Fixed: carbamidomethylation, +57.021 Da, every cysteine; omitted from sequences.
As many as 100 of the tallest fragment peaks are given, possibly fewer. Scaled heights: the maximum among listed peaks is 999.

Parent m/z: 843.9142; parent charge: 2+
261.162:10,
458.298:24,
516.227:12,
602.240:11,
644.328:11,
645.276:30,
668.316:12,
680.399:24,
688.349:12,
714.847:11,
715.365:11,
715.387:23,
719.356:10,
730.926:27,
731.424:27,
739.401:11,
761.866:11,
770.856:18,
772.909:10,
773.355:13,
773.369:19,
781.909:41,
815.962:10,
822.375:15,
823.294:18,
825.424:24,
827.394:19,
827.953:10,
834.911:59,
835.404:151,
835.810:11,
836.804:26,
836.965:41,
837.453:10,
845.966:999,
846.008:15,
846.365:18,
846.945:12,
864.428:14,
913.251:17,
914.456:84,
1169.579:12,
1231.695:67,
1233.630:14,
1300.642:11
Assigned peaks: 688.349 y7 | 914.456 y9 +PE | 1300.642 y12 +EEK | 516.227 b4 | 645.276 b5 +E | 773.369 b6 +K | 770.856 b14(2+) | 761.866 b14-H2O(2+) | 834.911 prec-H2O(2+) | 835.404 prec-NH3(2+)
Candidate peptides:
- EEKEEKPEGDAALNK | strong, 90%
Molecular formula: C70H115N19O29; Intensity explained: 20%; Bonds covered: 6 of 14; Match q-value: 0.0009; Neutral mass: 1685.814 Da; Residues whose order the peaks leave open: E1-K3, P7-E8, G9-N14

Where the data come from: Organism: Adineta vaga. Conditions of this sample: material: whole animal soluble protein extract. The protease here was trypsin. For these measurements the instrument was timsTOF Pro.